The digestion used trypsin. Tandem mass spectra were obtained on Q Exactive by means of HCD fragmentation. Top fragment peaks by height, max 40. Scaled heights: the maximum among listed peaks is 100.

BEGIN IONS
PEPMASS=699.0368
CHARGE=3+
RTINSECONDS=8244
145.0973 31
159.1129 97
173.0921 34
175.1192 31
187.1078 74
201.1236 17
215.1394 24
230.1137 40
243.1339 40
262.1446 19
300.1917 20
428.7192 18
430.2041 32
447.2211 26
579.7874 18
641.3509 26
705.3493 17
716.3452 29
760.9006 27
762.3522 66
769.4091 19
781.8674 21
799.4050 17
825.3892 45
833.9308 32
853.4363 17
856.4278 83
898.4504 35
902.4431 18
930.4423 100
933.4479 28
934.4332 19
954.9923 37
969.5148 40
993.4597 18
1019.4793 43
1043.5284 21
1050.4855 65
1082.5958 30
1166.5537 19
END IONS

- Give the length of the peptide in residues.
  Length: 19 residues.

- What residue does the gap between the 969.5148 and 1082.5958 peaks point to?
  The observed gap, 113.0810, agrees with the residue mass of leucine or isoleucine (L/I), 113.0841.

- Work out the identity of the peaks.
  - 159.1129: a2
- 175.1192: y1
- 187.1078: b2
- 215.1394: internal TL
- 243.1339: internal LE
- 300.1917: b3
- 428.7192: y8²⁺
- 641.3509: y12²⁺
- 760.9006: y14-NH3²⁺
- 769.4091: y14²⁺
- 799.4050: y7
- 833.9308: y15²⁺
- 856.4278: y8
- 898.4504: y16²⁺
- 954.9923: y17²⁺
- 969.5148: y9
- 1082.5958: y10

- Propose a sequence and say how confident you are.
  SVLEEQQAQLIGGHTLESR
Chance of being right: 0.90

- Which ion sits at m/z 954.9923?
  The peak at m/z 954.9923 belongs to y17²⁺, i.e. the last 17 residues (LEEQQAQLIGGHTLESR), charge 2+.

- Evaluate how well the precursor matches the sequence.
  From the calculated m/z, 699.0308, an error of +8.6 ppm follows.